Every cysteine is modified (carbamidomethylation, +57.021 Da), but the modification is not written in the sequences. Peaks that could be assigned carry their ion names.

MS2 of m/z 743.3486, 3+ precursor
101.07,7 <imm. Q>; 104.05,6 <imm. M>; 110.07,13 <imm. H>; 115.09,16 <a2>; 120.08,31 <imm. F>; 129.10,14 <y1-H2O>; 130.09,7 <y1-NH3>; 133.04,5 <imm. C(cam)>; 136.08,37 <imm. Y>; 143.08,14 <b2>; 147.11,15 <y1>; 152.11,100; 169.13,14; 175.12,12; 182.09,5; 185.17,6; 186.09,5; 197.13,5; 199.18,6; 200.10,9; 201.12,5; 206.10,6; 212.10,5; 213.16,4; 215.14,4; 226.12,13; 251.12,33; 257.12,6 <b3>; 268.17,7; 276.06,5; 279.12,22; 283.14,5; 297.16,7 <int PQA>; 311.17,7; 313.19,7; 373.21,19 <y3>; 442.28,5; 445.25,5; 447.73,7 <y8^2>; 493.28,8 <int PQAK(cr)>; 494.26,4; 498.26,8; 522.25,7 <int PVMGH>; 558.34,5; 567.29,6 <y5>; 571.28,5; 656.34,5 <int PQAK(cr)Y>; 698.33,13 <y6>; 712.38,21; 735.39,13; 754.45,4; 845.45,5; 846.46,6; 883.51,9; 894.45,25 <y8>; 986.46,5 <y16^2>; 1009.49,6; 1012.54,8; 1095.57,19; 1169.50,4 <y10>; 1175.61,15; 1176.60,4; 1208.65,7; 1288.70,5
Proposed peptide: AANPQAK(cr)YFCDPVMGHPEK (confident)
Modified residues: crotonylation on K7
Monoisotopic mass: 2227.0190 Da
Error: +2.2 ppm
Bond coverage: 8 of 18
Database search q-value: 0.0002
Organism: Escherichia coli
Precursor neutral mass: 2227.024 Da

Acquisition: The sample analysed here came from Escherichia coli. Sample conditions: material: whole-cell protein; genotype: wild type; extract: crotonyl-lysine peptide enrichment. The protease here was trypsin. Fragmentation was carried out by HCD, with Q Exactive as the instrument.